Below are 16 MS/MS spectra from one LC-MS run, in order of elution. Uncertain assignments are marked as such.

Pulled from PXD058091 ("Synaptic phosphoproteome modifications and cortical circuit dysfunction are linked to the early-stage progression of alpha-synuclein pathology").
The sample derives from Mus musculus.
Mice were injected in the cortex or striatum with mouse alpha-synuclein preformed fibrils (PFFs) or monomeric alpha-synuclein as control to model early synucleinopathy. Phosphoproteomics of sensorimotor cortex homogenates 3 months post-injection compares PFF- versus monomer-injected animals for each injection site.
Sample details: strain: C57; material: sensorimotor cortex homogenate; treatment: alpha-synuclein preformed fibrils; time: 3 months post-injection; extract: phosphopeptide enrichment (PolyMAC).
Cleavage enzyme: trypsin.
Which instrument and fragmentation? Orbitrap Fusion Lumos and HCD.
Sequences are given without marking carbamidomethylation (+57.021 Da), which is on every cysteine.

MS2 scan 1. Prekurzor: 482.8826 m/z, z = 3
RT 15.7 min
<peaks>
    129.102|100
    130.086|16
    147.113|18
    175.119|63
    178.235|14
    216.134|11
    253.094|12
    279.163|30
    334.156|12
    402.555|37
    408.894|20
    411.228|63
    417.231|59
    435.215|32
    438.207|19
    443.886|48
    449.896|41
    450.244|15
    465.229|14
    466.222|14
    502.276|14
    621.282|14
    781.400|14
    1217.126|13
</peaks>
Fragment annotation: none made
Assignment: unidentified

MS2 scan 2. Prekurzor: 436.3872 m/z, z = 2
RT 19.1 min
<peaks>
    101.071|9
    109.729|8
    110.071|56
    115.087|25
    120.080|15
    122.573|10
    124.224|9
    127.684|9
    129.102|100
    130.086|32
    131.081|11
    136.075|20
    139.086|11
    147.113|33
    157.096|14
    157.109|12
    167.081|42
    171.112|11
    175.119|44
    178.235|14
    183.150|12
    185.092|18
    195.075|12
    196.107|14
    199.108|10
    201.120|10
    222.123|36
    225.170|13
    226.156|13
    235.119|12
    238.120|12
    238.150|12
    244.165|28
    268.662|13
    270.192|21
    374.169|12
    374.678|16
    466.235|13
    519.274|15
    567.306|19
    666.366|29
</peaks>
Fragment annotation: none made
Assignment: unidentified

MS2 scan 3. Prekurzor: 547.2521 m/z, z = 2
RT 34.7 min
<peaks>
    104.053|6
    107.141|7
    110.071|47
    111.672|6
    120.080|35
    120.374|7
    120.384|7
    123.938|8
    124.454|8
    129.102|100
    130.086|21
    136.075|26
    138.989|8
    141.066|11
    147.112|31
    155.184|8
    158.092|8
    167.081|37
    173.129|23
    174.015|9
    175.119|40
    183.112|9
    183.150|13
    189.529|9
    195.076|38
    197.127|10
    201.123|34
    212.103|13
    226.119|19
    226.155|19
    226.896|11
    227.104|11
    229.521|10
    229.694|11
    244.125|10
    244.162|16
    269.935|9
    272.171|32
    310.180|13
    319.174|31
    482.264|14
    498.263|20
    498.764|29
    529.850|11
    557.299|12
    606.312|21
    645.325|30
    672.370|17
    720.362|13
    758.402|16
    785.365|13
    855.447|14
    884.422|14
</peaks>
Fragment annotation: 147.11 is y1 +K; 310.18 is y2 +Y; 482.26 is y4 +AT; 645.33 is y5 +Y; 758.40 is y6 +L; 855.45 is y7 +P; 129.10 is y1-H2O; 130.09 is y1-NH3; 141.07 is b2-H3PO4; 498.26 is p-H3PO4²⁺; 136.08 is Y immonium
Assignment: AS[Phospho]PLYATYK (confidence 95%)
Molecular formula: C48H73N10O17P | Matched intensity: 30% | From protein: Brain-enriched guanylate kinase-associated protein (Begain, Q68EF6)

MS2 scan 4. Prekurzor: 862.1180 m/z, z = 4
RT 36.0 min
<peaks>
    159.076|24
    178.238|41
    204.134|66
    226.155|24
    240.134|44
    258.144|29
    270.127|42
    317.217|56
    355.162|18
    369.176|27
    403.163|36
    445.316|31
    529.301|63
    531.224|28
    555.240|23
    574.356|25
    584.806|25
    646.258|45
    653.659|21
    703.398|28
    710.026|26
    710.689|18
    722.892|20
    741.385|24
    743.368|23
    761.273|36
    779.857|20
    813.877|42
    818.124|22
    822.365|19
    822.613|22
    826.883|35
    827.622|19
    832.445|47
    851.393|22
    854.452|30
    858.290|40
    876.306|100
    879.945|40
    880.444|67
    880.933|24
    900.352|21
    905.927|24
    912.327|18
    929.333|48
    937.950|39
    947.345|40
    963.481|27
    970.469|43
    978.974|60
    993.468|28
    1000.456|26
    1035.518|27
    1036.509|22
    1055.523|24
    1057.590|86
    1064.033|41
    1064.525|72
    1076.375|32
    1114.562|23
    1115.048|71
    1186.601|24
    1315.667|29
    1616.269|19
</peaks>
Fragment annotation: none made
Assignment: not identified

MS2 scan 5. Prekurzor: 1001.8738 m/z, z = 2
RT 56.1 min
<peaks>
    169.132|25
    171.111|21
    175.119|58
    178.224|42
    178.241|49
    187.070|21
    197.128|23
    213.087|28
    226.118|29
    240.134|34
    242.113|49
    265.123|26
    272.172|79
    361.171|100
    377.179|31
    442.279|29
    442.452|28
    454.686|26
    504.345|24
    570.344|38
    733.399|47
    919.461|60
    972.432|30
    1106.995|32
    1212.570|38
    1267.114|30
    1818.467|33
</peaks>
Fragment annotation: none made
Assignment: unknown

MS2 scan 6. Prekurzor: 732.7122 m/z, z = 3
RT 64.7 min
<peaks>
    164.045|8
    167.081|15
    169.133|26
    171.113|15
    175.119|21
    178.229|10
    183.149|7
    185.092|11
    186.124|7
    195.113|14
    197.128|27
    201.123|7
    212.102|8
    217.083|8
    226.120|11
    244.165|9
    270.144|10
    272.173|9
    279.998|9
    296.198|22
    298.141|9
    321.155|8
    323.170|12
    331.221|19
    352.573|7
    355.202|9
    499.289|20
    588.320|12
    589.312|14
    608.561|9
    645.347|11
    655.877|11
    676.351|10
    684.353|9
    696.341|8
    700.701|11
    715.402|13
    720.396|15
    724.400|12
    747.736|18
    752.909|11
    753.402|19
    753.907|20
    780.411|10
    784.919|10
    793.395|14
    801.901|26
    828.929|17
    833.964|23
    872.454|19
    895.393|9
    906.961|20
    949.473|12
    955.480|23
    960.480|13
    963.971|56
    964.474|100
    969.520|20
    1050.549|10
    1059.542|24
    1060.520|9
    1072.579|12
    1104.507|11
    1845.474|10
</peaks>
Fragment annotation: none made
Assignment: no confident match

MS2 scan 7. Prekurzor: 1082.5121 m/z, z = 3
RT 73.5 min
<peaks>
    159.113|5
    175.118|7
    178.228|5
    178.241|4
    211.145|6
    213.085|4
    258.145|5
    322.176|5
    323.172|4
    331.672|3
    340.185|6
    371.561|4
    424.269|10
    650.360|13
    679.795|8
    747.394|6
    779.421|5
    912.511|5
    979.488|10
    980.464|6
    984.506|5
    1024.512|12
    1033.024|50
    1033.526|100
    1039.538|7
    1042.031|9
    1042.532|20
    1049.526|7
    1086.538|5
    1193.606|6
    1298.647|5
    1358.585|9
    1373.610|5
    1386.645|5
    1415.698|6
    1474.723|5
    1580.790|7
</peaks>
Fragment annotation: none made
Assignment: not identified

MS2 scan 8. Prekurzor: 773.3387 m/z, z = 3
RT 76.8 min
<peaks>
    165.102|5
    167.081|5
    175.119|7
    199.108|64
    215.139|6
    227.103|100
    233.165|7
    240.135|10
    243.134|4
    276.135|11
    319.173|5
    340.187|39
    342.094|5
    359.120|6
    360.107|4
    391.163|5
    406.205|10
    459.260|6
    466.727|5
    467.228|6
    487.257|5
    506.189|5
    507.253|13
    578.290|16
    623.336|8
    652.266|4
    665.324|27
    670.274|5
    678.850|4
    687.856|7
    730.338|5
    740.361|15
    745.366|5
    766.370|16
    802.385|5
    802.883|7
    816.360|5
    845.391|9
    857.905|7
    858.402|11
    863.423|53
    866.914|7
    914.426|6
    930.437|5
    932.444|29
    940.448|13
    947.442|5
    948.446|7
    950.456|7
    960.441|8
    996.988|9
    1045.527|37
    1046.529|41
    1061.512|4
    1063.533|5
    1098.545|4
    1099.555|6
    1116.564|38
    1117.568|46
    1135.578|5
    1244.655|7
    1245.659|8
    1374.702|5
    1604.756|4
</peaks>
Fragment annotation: none made
Assignment: no confident match

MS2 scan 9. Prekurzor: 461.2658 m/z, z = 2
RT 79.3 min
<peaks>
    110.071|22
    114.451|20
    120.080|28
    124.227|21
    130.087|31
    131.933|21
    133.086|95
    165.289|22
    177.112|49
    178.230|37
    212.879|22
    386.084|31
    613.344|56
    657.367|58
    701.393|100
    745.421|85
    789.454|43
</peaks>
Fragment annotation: none made
Assignment: no reliable match

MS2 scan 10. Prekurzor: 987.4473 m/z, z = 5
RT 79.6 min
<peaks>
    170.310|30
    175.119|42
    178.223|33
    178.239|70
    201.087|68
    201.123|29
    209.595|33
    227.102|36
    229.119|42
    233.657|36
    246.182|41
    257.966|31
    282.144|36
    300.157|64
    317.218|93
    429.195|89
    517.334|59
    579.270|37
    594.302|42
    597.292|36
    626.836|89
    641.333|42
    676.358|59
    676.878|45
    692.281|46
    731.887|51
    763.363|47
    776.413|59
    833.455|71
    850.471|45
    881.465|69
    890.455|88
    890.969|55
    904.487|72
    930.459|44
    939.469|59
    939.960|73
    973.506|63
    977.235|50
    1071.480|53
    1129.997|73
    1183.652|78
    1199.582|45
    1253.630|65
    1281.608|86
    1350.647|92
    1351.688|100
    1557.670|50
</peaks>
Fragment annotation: none made
Assignment: unknown

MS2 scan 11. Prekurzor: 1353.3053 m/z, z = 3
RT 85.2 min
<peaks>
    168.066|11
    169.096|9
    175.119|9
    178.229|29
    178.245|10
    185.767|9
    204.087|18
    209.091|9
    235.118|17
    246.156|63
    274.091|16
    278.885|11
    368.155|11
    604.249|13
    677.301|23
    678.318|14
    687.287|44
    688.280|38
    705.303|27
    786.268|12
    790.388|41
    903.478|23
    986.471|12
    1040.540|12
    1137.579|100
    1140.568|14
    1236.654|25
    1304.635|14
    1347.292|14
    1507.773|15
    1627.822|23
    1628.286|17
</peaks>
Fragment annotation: none made
Assignment: unassigned

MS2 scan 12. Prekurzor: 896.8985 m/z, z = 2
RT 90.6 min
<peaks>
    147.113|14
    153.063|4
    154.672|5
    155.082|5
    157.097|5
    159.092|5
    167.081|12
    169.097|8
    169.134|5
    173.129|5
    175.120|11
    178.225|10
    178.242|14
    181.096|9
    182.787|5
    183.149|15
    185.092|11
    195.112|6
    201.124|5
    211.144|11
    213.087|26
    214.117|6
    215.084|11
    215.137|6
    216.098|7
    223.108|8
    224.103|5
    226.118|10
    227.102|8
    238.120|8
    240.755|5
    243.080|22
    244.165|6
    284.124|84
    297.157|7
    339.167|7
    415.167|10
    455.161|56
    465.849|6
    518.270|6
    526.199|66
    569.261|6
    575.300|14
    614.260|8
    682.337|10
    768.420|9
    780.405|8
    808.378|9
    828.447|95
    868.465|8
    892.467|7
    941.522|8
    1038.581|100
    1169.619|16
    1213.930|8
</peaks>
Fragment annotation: 147.11 is y1 +K; 575.30 is y5; 828.45 is y8 +PGV; 941.52 is y9 +L; 1038.58 is y10 +P; 1169.62 is y11 +M; 243.08 is b2-H3PO4; 455.16 is b4-H3PO4; 526.20 is b5-H3PO4; 155.08 is internal-PG; 157.10 is internal-GV; 183.15 is internal-PL-CO; 185.09 is internal-PD-CO; 211.14 is internal-PL; 213.09 is internal-PD; 214.12 is internal-GVG; 284.12 is internal-PDA
Assignment: [Acetyl]-S[Phospho]MPDAMPLPGVGEELK (confidence 99%)
Molecular formula: C74H122N17O28PS2 | Matched intensity: 66% | From protein: S-adenosylhomocysteine hydrolase-like protein 1 (Ahcyl1, Q80SW1)

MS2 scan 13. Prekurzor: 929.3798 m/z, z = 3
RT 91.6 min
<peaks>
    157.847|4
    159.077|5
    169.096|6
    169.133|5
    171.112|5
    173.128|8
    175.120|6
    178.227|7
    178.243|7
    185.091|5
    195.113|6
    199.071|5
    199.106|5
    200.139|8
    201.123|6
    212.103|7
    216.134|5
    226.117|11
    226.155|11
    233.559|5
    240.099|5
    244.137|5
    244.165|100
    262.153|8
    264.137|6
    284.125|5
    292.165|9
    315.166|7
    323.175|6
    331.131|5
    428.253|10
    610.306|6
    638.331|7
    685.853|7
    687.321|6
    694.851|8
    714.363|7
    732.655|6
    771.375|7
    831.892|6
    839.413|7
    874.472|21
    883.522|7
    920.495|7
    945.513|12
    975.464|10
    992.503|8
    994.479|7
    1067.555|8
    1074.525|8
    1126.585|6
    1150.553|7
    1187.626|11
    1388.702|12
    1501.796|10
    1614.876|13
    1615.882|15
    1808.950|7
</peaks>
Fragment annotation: none made
Assignment: no confident match

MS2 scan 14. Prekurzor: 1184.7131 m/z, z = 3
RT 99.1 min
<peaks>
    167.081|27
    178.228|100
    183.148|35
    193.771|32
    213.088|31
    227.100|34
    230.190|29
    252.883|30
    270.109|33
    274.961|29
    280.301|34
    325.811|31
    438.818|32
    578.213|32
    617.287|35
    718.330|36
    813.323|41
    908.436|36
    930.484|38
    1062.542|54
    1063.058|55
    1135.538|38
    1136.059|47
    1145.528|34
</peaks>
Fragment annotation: none made
Assignment: unidentified

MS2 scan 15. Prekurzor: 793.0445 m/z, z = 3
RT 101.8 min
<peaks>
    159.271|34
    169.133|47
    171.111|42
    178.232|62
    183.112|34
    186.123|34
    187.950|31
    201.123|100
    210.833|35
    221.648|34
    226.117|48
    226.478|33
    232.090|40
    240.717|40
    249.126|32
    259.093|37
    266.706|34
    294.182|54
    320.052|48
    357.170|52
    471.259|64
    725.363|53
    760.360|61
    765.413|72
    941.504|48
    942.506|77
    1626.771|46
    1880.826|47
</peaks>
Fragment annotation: none made
Assignment: unknown

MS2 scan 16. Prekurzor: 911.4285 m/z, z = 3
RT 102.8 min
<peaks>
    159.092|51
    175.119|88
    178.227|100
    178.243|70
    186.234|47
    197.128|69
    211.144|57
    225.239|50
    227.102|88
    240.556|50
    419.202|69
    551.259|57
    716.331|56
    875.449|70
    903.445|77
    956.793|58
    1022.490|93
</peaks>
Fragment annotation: none made
Assignment: no peptide assigned